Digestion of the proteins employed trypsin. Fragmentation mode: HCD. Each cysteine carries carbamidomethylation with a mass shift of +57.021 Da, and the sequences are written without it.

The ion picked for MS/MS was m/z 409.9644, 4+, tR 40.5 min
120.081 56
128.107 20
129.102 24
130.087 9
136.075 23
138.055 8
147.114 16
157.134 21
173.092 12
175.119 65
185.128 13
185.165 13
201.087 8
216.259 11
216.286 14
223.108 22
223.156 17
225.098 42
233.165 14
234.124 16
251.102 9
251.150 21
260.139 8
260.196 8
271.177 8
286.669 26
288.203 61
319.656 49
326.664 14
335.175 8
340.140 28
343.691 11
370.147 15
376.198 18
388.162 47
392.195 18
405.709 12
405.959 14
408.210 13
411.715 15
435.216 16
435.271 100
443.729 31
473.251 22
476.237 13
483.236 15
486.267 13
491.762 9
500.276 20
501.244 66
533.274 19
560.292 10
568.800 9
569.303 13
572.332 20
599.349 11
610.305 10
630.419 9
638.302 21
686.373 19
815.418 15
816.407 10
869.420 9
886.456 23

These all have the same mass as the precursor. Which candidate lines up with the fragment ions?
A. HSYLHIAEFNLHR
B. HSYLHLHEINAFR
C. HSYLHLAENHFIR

C fits best.

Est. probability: 99%
Peaks accounted for: 120.081 (immonium F); 136.075 (immonium Y); 157.134 (LA-CO internal); 173.092 (AE-CO internal); 175.119 (y1); 185.128 (LA internal); 201.087 (AE internal); 223.108 (SY-CO internal); 223.156 (LH-CO internal); 225.098 (b2); 251.102 (SY internal); 251.150 (LH internal); 271.177 (y2-NH3); 286.669 (y4²⁺); 288.203 (y2); 319.656 (b5²⁺); 335.175 (y5-NH3²⁺); 343.691 (y5²⁺); 370.147 (b3-H2O); 376.198 (b6²⁺); 388.162 (b3); 405.709 (precursor-NH3⁴⁺); 405.959 (precursor-NH3⁴⁺ iso1); 408.210 (y6²⁺); 411.715 (b7²⁺); 435.216 (y7-NH3²⁺); 435.271 (y3); 443.729 (y7²⁺); 473.251 (a4); 476.237 (b8²⁺); 483.236 (b4-H2O); 491.762 (y8-NH3²⁺); 500.276 (y8²⁺); 501.244 (b4); 560.292 (y9-NH3²⁺); 568.800 (y9²⁺); 572.332 (y4); 638.302 (b5); 686.373 (y5); 815.418 (y6); 869.420 (y7-NH3); 886.456 (y7)